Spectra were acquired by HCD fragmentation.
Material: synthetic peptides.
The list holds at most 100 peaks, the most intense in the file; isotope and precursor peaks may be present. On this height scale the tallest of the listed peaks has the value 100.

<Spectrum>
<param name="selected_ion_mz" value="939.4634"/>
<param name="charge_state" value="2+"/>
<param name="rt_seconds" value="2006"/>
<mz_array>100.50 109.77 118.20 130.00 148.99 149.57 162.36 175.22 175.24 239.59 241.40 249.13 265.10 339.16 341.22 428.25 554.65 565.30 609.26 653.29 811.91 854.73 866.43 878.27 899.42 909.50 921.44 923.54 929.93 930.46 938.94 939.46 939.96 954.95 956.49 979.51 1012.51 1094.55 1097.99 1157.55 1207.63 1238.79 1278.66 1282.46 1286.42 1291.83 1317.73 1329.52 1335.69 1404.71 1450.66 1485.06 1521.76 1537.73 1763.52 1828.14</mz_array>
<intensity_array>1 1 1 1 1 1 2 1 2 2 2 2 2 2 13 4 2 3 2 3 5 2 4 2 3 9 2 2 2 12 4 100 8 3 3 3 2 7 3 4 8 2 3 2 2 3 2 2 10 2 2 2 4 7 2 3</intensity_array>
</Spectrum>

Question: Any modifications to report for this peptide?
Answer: The answer is no.

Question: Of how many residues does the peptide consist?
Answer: Residues: 19.

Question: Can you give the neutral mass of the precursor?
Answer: Subtract 1.00728 from the m/z and multiply the result by 2: 1876.912 Da.

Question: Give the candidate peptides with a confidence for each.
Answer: GPTTGEGALDLSDVHSPPK [99%]

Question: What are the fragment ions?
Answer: b_4-H2O at 339.16 | y_3 at 341.22 | y_4 at 428.25 | y_5 at 565.30 | b_8-H2O at 653.29 | y_16++ at 811.91 | y_8 at 866.43 | b_10 at 899.42 | precursor-H2O++ at 930.46 | precursor++ at 939.46 | y_9 at 979.51 | b_11 at 1012.51 | y_10 at 1094.55 | y_11 at 1207.63 | y_12 at 1278.66 | y_13 at 1335.69 | b_15 at 1450.66 | y_15 at 1521.76 | b_16 at 1537.73

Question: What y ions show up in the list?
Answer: y3, y4, y5, y8, y9, y10, y11, y12, y13, y15 and y16.

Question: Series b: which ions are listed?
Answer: b10, b11, b15 and b16.

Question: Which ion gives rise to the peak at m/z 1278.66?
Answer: m/z 1278.66 is identified as y_12, representing the last 12 residues (ALDLSDVHSPPK), charge 1+.